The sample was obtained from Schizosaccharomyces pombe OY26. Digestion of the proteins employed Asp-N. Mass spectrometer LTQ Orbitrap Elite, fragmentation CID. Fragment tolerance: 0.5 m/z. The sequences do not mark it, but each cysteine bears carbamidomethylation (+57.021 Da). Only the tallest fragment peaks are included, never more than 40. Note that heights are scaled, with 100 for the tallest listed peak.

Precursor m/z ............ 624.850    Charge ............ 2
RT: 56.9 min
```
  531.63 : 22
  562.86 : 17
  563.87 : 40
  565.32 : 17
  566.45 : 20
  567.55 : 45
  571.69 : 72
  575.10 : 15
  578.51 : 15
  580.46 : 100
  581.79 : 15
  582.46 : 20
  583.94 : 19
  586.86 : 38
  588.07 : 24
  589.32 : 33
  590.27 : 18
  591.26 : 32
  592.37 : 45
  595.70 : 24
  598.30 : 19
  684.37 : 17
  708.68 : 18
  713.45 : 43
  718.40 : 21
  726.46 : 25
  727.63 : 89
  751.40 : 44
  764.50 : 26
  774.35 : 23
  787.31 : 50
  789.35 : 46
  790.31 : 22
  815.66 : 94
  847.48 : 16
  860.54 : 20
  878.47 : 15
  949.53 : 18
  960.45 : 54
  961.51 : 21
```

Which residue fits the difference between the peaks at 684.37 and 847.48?
The gap is 163.11, which matches tyrosine (Y), residue mass 163.06.

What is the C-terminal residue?
Alanine, A.

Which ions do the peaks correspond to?
y5 at 565.32 | y7 at 764.50 | y8 at 878.47 | y9 at 949.53 | y11^2 at 567.55 | b7 at 684.37 | b8 at 847.48 | b9 at 960.45 | b9+i at 961.51

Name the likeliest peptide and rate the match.
DALANKAYLKAA (0.99)

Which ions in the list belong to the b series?
b7, b8 and b9.

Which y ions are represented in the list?
y5, y7, y8, y9 and y11.

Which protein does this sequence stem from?
Probable vesicular-fusion protein sec17 homolog (sec17, Q9P4X4), residues 151 to 162.